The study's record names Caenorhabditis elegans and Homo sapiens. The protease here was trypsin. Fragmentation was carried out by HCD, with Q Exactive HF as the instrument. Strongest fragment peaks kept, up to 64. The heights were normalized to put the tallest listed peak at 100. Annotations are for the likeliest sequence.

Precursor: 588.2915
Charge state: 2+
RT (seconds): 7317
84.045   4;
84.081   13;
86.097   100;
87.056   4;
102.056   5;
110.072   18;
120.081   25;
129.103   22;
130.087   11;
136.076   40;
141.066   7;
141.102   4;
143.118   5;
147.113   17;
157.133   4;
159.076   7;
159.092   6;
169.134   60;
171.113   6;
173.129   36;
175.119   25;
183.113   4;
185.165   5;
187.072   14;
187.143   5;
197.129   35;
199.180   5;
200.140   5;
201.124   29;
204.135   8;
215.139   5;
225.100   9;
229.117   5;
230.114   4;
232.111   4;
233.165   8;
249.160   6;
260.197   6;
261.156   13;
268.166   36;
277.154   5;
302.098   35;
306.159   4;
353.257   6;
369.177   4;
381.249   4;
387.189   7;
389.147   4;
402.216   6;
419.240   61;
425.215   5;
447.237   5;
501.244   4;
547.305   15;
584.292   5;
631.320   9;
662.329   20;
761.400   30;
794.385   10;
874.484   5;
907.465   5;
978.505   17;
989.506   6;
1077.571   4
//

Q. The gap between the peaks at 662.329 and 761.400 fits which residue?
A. The residue matching the gap of 99.071 is valine (V), residue mass 99.068.

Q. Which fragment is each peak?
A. 86.10 -> Imm-L/I; 419.24 -> y3; 302.10 -> b3; 761.40 -> y6; 175.12 -> y1; 662.33 -> y5; 547.31 -> y4; 187.07 -> b2; 159.08 -> a2; 402.22 -> y3-NH3; 989.51 -> y8; 874.48 -> y7; 84.05 -> Imm-Q-NH3; 306.16 -> y2

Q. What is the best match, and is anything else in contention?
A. ADDIVDQLMR (99%)

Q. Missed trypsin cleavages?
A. Missed sites: 0.